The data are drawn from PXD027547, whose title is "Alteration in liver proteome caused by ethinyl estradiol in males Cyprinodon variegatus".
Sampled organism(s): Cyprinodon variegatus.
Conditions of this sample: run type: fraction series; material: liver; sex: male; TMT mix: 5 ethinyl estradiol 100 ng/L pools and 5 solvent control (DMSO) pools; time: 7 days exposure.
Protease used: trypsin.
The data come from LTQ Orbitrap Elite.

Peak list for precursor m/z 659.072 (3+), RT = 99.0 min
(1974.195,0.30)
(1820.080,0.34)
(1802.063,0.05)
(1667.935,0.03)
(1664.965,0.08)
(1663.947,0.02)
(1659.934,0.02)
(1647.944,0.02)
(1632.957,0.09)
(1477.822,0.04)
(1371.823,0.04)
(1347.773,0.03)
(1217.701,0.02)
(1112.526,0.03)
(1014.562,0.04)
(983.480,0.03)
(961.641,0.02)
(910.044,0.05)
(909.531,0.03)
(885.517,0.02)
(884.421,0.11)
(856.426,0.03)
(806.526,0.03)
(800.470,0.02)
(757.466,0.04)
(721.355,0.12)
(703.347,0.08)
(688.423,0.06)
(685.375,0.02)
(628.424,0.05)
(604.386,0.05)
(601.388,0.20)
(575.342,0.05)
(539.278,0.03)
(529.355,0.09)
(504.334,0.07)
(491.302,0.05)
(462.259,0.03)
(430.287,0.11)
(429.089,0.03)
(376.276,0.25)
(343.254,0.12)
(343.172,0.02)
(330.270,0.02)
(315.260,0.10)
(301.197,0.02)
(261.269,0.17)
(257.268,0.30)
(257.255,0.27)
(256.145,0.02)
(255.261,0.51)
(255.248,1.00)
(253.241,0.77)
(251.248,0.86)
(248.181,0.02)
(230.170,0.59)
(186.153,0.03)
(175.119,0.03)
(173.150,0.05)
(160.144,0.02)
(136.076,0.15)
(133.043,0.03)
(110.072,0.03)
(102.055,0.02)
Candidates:
1. [+229.1629]-ISVVEQEK[+229.1629]IDK[+229.1629] 90%
Chemical formula: C80[13C]12H158N17[15N]3O26
Theoretical neutral mass: 1974.1970 Da
Matched intensity: 21%
Cleavages seen: 10 of 10
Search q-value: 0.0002
Protein match: Beta-enolase (A0A3Q2D3J9)
Neutral mass: 1974.194 Da
Residues the ladder does not order: none
Fragment annotation: y1 = 376.276, y2 = 491.302, y3 = 604.386, y4 = 961.641, y10 = 1632.957, b1 = 343.254, b2 = 430.287, b3 = 529.355, b4 = 628.424, b5 = 757.466, b6 = 885.517, b7 = 1014.562, b8 = 1371.823, b10++ = 800.470, a1 = 315.260, imm(E) = 102.055, cleaved tag = 230.170
Apparently also in the isolation window: [+229.1629]-ESSTSYVEM[+15.9949]IPQK[+229.1629], charge 3, m/z 658.35; its peaks: y2 = 504.334, y3 = 601.388, b5 = 721.355, b6 = 884.421, b8 = 1112.526